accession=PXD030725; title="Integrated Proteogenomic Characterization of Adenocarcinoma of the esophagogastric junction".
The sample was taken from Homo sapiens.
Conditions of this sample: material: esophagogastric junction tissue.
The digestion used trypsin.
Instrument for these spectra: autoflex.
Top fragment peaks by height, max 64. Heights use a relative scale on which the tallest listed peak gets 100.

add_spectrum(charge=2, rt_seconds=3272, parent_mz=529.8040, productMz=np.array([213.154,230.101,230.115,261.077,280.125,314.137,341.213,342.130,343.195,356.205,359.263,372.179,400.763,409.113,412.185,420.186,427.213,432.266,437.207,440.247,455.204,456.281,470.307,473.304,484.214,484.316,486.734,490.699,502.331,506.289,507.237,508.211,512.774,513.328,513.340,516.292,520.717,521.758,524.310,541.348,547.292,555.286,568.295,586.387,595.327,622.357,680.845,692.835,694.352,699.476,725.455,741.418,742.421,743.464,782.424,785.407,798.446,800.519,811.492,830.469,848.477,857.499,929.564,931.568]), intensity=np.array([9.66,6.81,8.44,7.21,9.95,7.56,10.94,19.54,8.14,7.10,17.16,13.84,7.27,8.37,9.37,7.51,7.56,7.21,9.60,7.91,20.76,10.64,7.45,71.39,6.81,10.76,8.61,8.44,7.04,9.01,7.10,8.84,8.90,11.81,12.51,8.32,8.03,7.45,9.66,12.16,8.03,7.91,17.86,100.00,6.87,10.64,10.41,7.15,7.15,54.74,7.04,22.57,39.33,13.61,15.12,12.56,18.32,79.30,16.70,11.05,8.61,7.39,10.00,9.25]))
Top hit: EETLLNVIK
ID confidence: 99%
Modifications: none | Share of listed intensity explained: 43%
Annotated peaks: 359.263: y3, 473.304: y4, 586.387: y5, 699.476: y6, 800.519: y7, 400.763: y7^2, 929.564: y8, 456.281: y4-NH3, 342.130: b3-H2O, 455.204: b4-H2O, 568.295: b5-H2O